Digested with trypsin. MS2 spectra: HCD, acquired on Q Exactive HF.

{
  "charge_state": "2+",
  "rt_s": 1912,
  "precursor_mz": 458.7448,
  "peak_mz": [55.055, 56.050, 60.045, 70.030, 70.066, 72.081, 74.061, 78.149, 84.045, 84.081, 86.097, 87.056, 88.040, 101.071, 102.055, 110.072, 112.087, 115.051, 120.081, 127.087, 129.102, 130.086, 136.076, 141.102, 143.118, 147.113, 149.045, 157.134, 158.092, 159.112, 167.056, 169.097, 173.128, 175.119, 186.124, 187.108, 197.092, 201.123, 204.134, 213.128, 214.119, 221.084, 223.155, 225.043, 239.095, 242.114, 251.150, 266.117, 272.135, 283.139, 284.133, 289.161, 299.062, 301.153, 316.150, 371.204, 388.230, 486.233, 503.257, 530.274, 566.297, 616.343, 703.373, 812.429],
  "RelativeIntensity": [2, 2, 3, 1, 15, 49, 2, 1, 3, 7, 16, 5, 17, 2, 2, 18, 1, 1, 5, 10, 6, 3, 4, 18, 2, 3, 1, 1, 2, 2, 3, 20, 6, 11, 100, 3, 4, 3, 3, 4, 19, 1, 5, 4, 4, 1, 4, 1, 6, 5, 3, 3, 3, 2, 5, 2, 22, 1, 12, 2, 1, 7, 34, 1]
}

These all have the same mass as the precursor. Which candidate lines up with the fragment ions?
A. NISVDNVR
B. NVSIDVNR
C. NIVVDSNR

Candidate B: NVSIDVNR. Matched b and y ions by option: 3 for A, 8 for B and 2 for C.

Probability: 99%
Fragment annotation: 60.045 (immonium S); 72.081 (immonium V); 86.097 (immonium L/I); 87.056 (a1); 88.040 (immonium D); 112.087 (immonium R-17); 158.092 (y1-17); 159.112 (VS-28 internal); 169.097 (VS-18 internal); 173.128 (SI-28 internal); 175.119 (y1); 186.124 (a2); 187.108 (VS internal); 197.092 (b2-17); 201.123 (SI internal); 214.119 (b2); 272.135 (y2-17); 283.139 (b3-18); 289.161 (y2); 301.153 (b3); 316.150 (SID internal); 371.204 (y3-17); 388.230 (y3); 486.233 (y4-17); 503.257 (y4); 616.343 (y5); 703.373 (y6)